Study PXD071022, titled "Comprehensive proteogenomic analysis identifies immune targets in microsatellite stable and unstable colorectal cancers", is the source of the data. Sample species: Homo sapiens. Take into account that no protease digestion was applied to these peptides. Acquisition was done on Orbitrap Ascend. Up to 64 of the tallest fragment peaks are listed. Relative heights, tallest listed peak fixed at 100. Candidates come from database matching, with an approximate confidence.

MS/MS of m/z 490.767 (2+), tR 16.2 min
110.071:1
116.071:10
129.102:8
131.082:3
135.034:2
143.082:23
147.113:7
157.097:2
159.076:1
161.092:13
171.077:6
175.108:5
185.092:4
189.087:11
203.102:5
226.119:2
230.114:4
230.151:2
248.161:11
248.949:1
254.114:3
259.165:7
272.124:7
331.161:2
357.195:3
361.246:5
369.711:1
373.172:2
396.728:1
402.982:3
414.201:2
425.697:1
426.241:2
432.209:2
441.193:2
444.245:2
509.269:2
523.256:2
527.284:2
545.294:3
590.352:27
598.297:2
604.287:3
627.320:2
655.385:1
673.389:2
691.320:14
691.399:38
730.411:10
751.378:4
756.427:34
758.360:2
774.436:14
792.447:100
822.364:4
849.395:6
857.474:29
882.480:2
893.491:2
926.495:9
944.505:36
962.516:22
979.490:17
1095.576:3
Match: STTTTQITK
Conf.: confident
Elemental formula: C40H73N11O17 | Monoisotopic mass: 979.5186 Da | Explained intensity: 50% | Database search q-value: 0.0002 | Taxon: Homo sapiens | Measured neutral mass: 979.519 Da | Residues the ladder does not order: T5-Q6
Annotated peaks:
129.102 → y1-H2O
147.113 → y1
161.092 → a2
171.077 → b2-H2O
175.108 → internal TT-CO
185.092 → internal TT-H2O
189.087 → b2
203.102 → internal TT
230.114 → internal TQ
230.151 → y2-H2O
248.161 → y2
272.124 → b3-H2O
331.161 → internal TTQ
361.246 → y3
373.172 → b4-H2O
396.728 → y7++
432.209 → internal TTTQ
444.245 → internal TTQI
590.352 → y5
673.389 → y6-H2O
691.399 → y6
774.436 → y7-H2O
792.447 → y7
893.491 → y8